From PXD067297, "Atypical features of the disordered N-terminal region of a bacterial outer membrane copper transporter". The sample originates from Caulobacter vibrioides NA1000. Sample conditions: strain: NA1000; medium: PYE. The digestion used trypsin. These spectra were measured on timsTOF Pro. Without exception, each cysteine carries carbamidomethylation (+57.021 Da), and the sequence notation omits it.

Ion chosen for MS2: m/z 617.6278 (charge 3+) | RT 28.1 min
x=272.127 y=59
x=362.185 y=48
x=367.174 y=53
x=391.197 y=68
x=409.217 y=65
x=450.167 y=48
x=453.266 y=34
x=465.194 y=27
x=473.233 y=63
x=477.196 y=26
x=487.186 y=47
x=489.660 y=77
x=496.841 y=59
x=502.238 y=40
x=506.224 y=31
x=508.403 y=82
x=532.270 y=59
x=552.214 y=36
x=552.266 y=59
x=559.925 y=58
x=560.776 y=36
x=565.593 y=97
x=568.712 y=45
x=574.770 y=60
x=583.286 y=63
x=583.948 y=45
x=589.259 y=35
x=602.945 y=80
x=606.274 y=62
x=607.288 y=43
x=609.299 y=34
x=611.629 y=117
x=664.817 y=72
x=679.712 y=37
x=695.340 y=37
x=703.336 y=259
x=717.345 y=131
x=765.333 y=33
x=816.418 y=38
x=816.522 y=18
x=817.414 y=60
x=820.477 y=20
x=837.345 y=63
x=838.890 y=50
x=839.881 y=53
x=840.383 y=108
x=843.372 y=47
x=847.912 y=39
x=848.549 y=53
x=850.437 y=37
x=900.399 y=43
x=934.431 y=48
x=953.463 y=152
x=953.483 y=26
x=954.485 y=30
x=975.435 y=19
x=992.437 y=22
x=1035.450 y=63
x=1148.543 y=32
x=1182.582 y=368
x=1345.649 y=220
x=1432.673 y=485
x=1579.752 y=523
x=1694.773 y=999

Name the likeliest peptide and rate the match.
#1 GVDFSYTQHLPESSAGR (firm, 99%)

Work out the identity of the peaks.
272.127	b3
367.174	int. TQH
506.224	b5
532.270	y10-H2O 2+
565.593	y15 3+
574.770	b10 2+
583.286	y11-NH3 2+
589.259	y6-NH3
606.274	y6
611.629	precursor-H2O 3+
664.817	y12-NH3 2+
703.336	y7
816.418	y8
838.890	b16 2+
953.483	y9
954.485	y9 isotope
1035.450	b9
1148.543	b10
1182.582	y11
1345.649	y12
1432.673	y13
1579.752	y14
1694.773	y15